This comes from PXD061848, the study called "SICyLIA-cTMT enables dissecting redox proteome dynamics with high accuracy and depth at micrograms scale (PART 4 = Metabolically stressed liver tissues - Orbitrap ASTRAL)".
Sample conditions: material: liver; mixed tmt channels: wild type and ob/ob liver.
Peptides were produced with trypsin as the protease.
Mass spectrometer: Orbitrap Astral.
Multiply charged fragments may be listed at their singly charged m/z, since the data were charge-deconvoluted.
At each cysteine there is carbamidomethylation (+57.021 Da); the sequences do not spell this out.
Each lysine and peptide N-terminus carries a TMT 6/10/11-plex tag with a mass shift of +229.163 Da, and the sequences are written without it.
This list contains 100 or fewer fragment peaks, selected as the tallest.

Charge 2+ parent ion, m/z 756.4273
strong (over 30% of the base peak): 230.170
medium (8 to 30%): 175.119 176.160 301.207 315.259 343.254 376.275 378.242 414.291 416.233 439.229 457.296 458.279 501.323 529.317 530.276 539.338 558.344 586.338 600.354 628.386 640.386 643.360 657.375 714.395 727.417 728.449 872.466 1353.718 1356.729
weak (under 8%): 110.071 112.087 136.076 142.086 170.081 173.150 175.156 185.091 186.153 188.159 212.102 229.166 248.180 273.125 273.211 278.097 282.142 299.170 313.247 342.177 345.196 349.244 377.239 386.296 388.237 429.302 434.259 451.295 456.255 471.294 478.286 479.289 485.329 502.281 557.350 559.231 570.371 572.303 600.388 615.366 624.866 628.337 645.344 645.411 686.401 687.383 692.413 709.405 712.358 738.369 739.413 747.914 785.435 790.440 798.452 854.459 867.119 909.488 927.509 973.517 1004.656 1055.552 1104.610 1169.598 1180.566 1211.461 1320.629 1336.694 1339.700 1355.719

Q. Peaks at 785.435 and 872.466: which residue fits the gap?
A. With a residue mass of 87.032, serine (S) matches the gap of 87.031.

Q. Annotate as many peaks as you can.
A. 376.275 y1 +K, 539.338 y2 +Y, 640.386 y3 +T, 727.417 y4 +S, 798.452 y5 +A, 1055.552 y7 +EQ, 1169.598 y8 +N, 343.254 b1 +I, 457.296 b2 +N, 586.338 b3 +E, 714.395 b4 +Q, 785.435 b5 +A, 872.466 b6 +S, 973.517 b7 +T, 709.405 y4-H2O, 909.488 y6-NH3, 854.459 b6-H2O, 315.259 a1, 429.302 a2, 558.344 a3, 686.401 a4, 747.914 precursor-NH3(2+), 136.076 immonium Y, 230.170 whole tag

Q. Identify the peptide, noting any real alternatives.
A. INEQASTYK (almost certain, 99%)